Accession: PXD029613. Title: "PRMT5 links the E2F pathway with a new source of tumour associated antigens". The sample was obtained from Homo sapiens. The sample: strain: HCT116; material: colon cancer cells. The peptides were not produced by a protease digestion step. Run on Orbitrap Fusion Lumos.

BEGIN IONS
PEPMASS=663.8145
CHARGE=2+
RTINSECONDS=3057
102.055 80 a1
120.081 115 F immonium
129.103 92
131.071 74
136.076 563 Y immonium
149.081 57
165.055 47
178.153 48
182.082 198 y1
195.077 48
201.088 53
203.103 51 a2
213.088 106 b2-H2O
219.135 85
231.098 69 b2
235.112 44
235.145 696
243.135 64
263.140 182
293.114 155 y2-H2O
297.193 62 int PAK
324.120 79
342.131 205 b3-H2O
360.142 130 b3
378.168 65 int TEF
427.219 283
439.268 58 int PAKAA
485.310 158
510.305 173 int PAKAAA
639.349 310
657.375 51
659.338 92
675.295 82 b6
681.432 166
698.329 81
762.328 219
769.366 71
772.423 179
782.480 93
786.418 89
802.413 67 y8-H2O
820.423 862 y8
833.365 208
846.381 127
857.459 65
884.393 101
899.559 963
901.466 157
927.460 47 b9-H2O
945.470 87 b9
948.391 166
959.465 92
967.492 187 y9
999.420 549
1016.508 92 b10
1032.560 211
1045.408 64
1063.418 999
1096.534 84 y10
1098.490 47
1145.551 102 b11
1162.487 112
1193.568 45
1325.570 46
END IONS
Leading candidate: ETEFPAKAAAEY (confidence 0.99)
PTMs: none; Calculated mass: 1325.6139 Da; Precursor error: +0.4 ppm; Matched intensity: 33%; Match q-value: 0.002